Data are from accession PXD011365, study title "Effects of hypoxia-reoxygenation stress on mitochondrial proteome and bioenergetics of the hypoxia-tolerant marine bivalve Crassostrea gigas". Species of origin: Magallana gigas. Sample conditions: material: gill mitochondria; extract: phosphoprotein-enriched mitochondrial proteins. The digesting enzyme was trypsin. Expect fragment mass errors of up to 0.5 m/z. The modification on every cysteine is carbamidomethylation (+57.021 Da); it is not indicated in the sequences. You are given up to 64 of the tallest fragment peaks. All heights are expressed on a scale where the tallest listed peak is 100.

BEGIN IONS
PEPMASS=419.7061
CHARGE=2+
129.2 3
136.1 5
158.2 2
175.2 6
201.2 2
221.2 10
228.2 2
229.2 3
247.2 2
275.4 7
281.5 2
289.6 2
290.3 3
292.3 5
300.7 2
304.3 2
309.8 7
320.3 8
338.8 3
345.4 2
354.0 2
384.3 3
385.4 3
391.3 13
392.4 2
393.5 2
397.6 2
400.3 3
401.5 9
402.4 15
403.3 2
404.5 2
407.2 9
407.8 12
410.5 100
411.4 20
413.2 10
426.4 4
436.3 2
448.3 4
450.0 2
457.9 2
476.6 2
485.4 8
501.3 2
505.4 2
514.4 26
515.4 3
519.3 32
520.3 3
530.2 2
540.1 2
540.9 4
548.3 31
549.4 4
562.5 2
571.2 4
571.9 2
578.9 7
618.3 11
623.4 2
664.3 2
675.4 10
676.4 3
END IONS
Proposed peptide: YGVQTDR - 0.99
Mods: none
Monoisotopic mass: 837.3981 Da
Neutral mass: 837.398 Da
Residues the ladder does not order: none
Peaks accounted for: 175.2 is y1+ | 221.2 is b2+ | 290.3 is y2+ | 292.3 is a3+ | 320.3 is b3+ | 391.3 is y3+ | 392.4 is y3+ isotope | 410.5 is precursor-H2O++ | 448.3 is b4+ | 519.3 is y4+ | 520.3 is y4+ isotope | 549.4 is b5+ | 618.3 is y5+ | 664.3 is b6+ | 675.4 is y6+ | 676.4 is y6+ isotope